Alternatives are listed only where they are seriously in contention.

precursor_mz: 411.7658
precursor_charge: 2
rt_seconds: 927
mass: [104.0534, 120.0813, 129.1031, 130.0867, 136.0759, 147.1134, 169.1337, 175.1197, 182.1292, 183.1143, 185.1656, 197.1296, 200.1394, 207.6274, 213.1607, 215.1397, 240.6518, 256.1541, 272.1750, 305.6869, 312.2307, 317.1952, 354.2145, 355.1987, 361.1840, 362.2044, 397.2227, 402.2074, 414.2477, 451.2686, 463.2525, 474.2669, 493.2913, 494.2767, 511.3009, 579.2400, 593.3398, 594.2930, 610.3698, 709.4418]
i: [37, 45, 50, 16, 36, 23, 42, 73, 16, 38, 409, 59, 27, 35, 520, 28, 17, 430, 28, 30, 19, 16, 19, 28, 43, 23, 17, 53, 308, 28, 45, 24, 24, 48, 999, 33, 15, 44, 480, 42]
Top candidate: LVVPPAAR (confidence 0.99)
Chemical formula: C38H67N11O9; Matched intensity: 83%; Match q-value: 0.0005; Taxon: Nitratidesulfovibrio vulgaris; Order not shown by the fragments: none
Matched peaks: 511.3009 y5, 213.1607 b2, 610.3698 y6, 256.1541 y5(2+), 185.1656 a2, 414.2477 y4, 175.1197 y1, 197.1296 internal VP, 494.2767 y5-NH3, 709.4418 y7, 169.1337 internal VP-CO, 207.6274 y4(2+), 305.6869 y6(2+), 312.2307 b3, 397.2227 y4-NH3, 317.1952 y3, 593.3398 y6-NH3

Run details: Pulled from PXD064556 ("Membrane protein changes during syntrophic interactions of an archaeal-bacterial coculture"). Species listed for the study: Nitratidesulfovibrio vulgaris str. Hildenborough and Methanococcus maripaludis S2. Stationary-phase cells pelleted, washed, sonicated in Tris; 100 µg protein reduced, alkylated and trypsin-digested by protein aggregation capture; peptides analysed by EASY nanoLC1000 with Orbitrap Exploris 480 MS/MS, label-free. Experimental condition: material: whole cells; medium: CCMA medium, anaerobic, 37 °C; time: stationary phase. The digestion used trypsin. Acquisition: HCD on Orbitrap Exploris 480.